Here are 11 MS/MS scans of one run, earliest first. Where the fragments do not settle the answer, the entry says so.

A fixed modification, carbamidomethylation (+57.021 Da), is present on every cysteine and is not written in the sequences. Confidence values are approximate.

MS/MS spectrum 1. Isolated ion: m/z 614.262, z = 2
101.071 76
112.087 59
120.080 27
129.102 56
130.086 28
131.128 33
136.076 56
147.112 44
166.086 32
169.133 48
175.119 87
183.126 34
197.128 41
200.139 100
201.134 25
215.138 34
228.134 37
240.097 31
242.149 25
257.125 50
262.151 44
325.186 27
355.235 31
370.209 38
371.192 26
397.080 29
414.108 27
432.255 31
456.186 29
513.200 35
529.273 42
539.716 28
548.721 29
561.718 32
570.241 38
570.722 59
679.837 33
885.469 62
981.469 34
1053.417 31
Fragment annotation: no assignments
Shortlist: none found

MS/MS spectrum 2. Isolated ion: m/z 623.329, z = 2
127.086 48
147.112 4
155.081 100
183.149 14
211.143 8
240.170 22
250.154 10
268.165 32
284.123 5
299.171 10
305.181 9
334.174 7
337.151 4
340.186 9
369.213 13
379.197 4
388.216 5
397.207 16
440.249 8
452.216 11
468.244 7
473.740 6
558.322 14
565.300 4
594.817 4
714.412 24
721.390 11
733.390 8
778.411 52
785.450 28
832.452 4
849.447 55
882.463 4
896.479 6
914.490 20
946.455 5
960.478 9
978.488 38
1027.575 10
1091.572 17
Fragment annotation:
mz,ion
147.11,y1 +K
305.18,y3 +GT
452.22,y4 +M[Oxidation]
565.30,y5 +L
721.39,y7 +VG
778.41,y8 +G
849.45,y9 +A
978.49,y10 +E
1091.57,y11 +L
594.82,y12^2 +P
155.08,b2 +GP
268.17,b3 +L
397.21,b4 +E
468.24,b5 +A
388.22,y4-CH4SO
558.32,y6-CH4SO
714.41,y8-CH4SO
785.45,y9-CH4SO
914.49,y10-CH4SO
960.48,y10-H2O
1027.58,y11-CH4SO
250.15,b3-H2O
379.20,b4-H2O
127.09,a2
240.17,a3
369.21,a4
440.25,a5
183.15,PL-CO internal
211.14,PL internal
340.19,PLE internal
Shortlist:
  GPLEAGVGLM[Oxidation]GTK | 99%

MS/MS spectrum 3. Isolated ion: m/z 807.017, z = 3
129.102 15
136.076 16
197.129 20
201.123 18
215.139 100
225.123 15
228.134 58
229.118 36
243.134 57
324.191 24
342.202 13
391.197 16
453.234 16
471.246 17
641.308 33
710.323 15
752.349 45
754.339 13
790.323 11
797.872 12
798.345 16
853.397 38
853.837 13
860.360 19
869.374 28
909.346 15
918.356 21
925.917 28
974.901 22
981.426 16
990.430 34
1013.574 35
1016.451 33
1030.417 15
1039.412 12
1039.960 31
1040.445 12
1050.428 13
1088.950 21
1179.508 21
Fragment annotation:
mz,ion
641.31,y5
1050.43,y9
853.84,y15^2
918.36,y16^2 +E
974.90,y17^2 +I
1039.41,y18^2 +E
1088.95,y19^2 +V
243.13,b2 +EI
342.20,b3 +V
471.25,b4 +E
129.10,y1-H2O
710.32,y6-H3PO4
869.37,y16-H3PO4^2
909.35,y16-H2O^2
925.92,y17-H3PO4^2
990.43,y18-H3PO4^2
1030.42,y18-H2O^2
1039.96,y19-H3PO4^2
225.12,b2-H2O
324.19,b3-H2O
453.23,b4-H2O
797.87,b15-NH3^2
215.14,a2
201.12,VE-CO internal
229.12,VE internal
Shortlist:
  EIVEIEEEEGPDGGKS[Phospho]PEHMK | 90%

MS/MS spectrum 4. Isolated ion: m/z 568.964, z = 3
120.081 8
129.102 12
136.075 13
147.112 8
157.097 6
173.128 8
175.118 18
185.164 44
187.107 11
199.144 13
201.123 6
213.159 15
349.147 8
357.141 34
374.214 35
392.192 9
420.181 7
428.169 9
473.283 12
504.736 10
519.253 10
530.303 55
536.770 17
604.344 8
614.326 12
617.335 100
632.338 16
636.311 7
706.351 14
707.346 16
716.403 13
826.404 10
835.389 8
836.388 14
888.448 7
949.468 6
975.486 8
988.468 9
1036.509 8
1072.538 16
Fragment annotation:
mz,ion
175.12,y1 +R
374.21,y3 +AQ
473.28,y4 +V
530.30,y5 +G
617.34,y6 +S
716.40,y7 +V
888.45,y9 +GD
975.49,y10 +S
1072.54,y11 +P
536.77,y11^2
213.16,b2 +VI
632.34,b7
988.47,b11
614.33,b7-H2O
185.16,a2
604.34,a7
129.10,GV-CO internal
157.10,GV internal
187.11,VS internal
349.15,GYGA internal
357.14,PSGD internal
136.08,imm(Y)
Shortlist:
  VIGYGAAPSGDVSGVAQR as its M+1 isotope | 99%

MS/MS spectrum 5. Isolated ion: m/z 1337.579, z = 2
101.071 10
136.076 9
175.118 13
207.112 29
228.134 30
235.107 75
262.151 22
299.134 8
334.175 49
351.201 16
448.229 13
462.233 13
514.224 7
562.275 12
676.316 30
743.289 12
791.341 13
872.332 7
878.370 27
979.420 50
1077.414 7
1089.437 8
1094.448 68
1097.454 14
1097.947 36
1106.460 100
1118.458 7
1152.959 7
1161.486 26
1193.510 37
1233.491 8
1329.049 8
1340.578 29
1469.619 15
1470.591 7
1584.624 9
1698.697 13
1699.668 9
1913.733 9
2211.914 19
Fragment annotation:
mz,ion
175.12,y1 +R
262.15,y2 +S
448.23,y3 +W
562.28,y4 +N
676.32,y5 +N
791.34,y6 +D
878.37,y7 +S
979.42,y8 +T
1094.45,y9 +D
1193.51,y10 +V
1340.58,y11 +F
1469.62,y12 +E
1698.70,y14 +ND
2211.91,y19
1106.46,y19^2
235.11,b2 +AY
334.18,b3 +V
462.23,b4 +Q
1077.41,y9-NH3
1097.45,y19-H2O^2
1097.95,y19-NH3^2
1161.49,y20-H2O^2
207.11,a2
228.13,VQ internal
299.13,PNS internal
514.22,PNSSQ internal
101.07,imm(Q)
136.08,imm(Y)
Shortlist:
  AYVQPNSSQNDEFVDTSDNNWSR as its M+1 isotope | 99%

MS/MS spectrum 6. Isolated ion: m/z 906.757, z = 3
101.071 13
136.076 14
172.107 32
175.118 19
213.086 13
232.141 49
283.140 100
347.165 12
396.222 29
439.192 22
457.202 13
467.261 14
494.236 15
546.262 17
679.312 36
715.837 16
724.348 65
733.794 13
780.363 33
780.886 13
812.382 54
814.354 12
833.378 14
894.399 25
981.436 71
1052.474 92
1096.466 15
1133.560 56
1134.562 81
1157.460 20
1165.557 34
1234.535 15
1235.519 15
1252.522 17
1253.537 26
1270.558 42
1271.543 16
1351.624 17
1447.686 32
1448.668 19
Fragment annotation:
mz,ion
175.12,y1 +R
232.14,y2 +G
347.17,y3 +D
494.24,y4 +F
679.31,y6 +GQ
780.36,y7 +T
894.40,y8 +N
981.44,y9 +S
1052.47,y10 +A
1165.56,y11 +I
1447.69,y14 +PGQ
724.35,y14^2
780.89,y15^2 +L
457.20,b5
1157.46,b12
1270.56,b13 +L
715.84,y14-NH3^2
439.19,b5-H2O
1252.52,b13-H2O
1253.54,b13-NH3
283.14,PGQ internal
396.22,LPGQ internal
467.26,PGQIA internal
101.07,imm(Q)
Shortlist:
  GPNSTPSSNEGELPGQIASNTGQFDGR as its M+1 isotope | 99%

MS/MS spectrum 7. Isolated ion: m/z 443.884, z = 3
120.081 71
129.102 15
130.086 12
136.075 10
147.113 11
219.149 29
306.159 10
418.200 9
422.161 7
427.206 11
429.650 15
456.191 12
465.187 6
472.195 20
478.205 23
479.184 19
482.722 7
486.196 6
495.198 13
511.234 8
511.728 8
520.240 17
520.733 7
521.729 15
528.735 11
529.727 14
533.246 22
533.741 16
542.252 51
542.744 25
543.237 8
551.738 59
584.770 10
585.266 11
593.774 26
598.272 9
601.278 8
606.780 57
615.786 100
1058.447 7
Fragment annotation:
mz,ion
147.11,y1 +K
427.21,y7^2
542.25,y9^2 +TE
615.79,y10^2 +F
129.10,y1-H2O
130.09,y1-NH3
418.20,y7-H2O^2
482.72,y8-H2O^2
533.25,y9-H2O^2
533.74,y9-NH3^2
606.78,y10-H2O^2
219.15,a2
120.08,imm(F)
Shortlist:
  VFTEQAENLLK, carrying a calcium ion in place of two protons (+37.947 Da) at an undetermined site | 40%

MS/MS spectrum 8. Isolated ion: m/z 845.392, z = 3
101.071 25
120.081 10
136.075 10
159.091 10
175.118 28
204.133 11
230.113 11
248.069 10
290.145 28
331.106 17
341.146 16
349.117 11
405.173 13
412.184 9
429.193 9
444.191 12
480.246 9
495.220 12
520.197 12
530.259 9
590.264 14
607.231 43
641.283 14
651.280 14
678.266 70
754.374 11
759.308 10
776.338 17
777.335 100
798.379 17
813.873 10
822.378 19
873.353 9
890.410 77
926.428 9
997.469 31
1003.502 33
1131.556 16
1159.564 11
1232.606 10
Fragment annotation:
mz,ion
175.12,y1 +R
290.15,y2 +D
405.17,y3 +D
520.20,y4 +D
607.23,y5 +S
678.27,y6 +A
777.34,y7 +V
890.41,y8 +I
1003.50,y9 +L
1131.56,y10 +Q
1232.61,y11 +T
248.07,b2 +CS
349.12,b3 +T
590.26,b5 +LQ
776.34,b6 +W
813.87,y15-NH3^2
331.11,b3-H2O
444.19,b4-H2O
759.31,b6-NH3
873.35,b7-NH3
230.11,TQ internal
341.15,NPE internal
412.18,PENA internal
641.28,PENATQ internal
101.07,imm(Q)
159.09,imm(W)
Shortlist:
  CSTLQWNPENATQLIVASDDDR as its M+1 isotope | 99%

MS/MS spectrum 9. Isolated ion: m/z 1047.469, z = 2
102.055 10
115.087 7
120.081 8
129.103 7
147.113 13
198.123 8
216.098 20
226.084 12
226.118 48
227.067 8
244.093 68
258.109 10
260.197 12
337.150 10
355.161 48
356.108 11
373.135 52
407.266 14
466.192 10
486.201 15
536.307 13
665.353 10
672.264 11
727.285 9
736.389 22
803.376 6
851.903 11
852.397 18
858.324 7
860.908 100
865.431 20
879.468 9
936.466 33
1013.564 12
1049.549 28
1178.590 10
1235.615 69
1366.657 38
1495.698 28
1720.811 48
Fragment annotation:
mz,ion
147.11,y1 +K
260.20,y2 +L
407.27,y3 +F
536.31,y4 +E
665.35,y5 +E
736.39,y6 +A
865.43,y7 +E
936.47,y8 +A
1049.55,y9 +L
1178.59,y10 +E
1235.62,y11 +G
1366.66,y12 +M
1495.70,y13 +E
1720.81,y15 +PQ
860.91,y15^2
244.09,b2 +NE
373.14,b3 +E
727.29,b6 +PQE
858.32,b7 +M
129.10,y1-H2O
803.38,y14-H2O^2
851.90,y15-H2O^2
852.40,y15-NH3^2
226.08,b2-H2O
227.07,b2-NH3
356.11,b3-NH3
216.10,a2
198.12,PQ-CO internal
226.12,PQ internal
258.11,QE internal
337.15,EPQ-H2O internal
355.16,EPQ internal
486.20,PQEM internal
672.26,PQEMGE internal
102.06,imm(E)
120.08,imm(F)
Shortlist:
  NEEPQEMGELAEAEEFLK as its M+1 isotope | 90%

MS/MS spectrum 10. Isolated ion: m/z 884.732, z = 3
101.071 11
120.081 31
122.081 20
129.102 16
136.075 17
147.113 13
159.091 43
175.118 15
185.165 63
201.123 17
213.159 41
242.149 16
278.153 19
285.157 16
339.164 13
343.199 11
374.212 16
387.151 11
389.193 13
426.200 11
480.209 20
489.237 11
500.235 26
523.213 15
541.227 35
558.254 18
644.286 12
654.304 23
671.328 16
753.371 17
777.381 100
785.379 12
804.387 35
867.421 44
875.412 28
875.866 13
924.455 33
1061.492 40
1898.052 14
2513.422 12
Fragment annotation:
mz,ion
175.12,y1 +R
374.21,y3 +QA
489.24,y4 +D
804.39,y7 +DTV
875.41,y8 +A
1061.49,y9 +W
387.15,b4
500.24,b5 +L
101.07,imm(Q)
159.09,imm(W)
Shortlist:
  AADELWN[Deamidated]GADNMSTIWADTVDQAR as its M+1 isotope | 45%
  AADELWNGADNMSTIWADTVDQAR as its M+2 isotope | 35%
  AADELWNGADN[Deamidated]MSTIWADTVDQAR as its M+1 isotope | 10%

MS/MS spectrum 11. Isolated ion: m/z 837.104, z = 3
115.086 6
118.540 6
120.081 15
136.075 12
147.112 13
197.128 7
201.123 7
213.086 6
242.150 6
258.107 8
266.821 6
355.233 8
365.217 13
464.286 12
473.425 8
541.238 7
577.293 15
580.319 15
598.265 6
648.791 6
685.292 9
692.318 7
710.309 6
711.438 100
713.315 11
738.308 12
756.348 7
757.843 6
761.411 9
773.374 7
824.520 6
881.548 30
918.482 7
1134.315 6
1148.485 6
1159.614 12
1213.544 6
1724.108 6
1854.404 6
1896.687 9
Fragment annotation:
mz,ion
147.11,y1 +K
711.44,y7
824.52,y8 +I
881.55,y9 +G
258.11,b3 +AAD
541.24,b5 +PW
598.27,b6 +G
685.29,b7 +S
1213.54,b13
115.09,a2
201.12,VT internal
213.09,DP internal
242.15,ALG internal
355.23,ALGI internal
365.22,IPGP internal
464.29,PGPIV internal
Shortlist:
  AADPWGSGGSVDLTEALGIPGPIVTK as its M+1 isotope | 90%

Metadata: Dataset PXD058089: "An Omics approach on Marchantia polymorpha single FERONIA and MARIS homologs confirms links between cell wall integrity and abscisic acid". Species sampled: Marchantia polymorpha. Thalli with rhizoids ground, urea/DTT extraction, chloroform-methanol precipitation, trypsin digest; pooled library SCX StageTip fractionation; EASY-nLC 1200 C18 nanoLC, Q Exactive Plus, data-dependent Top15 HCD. Sample conditions: run type: fraction series; material: thallus with rhizoids; pooled conditions: Tak-1, Tak-2, Mpfer-1, Mpmri-1; extract: strong cation exchange fractionation; fraction: SCX fraction 5. Digestion: trypsin. The instrument was Q Exactive Plus, and the fragmentation method was HCD.